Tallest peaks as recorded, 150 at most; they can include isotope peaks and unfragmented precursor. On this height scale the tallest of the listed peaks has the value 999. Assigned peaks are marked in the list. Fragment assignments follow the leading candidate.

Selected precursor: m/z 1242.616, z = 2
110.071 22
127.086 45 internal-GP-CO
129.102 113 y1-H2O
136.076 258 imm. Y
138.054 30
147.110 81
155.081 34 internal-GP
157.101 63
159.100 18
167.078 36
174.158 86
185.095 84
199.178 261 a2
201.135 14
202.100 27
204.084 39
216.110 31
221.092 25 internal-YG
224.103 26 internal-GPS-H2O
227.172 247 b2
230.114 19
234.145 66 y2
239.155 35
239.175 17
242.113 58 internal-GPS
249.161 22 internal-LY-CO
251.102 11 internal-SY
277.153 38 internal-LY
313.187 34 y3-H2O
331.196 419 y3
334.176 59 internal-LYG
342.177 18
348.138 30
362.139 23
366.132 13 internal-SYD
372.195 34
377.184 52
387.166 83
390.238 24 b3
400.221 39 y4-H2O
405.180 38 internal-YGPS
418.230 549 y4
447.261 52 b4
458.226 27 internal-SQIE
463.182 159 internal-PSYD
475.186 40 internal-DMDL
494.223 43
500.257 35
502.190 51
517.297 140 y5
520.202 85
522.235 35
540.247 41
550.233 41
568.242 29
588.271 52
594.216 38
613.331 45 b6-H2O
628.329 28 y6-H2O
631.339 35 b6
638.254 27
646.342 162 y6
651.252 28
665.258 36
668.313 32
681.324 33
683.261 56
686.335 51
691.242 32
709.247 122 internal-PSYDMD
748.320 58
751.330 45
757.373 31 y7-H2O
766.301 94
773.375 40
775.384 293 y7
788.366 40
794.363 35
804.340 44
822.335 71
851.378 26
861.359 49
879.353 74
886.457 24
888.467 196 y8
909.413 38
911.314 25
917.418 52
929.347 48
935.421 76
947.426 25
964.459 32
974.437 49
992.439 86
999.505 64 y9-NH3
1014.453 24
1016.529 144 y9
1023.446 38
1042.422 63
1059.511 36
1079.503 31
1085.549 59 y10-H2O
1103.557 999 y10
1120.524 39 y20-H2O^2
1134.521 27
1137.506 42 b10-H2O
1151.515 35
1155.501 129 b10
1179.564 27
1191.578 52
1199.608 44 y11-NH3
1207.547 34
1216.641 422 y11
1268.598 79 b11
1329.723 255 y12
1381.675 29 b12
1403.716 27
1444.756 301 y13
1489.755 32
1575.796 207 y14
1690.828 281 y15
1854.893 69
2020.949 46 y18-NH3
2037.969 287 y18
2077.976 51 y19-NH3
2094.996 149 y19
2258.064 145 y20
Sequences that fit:
1) LLYGPSYDMDLISQIEEVSPSK, 0.99
Chemical formula: C111H174N24O38S
Calculated monoisotopic mass: 2483.2142 Da
Share of listed intensity explained: 71%
Measured neutral mass: 2483.217 Da
Stretches of unproven order: P5-S6, S21-K22

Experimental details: Proteins were cut into peptides with trypsin.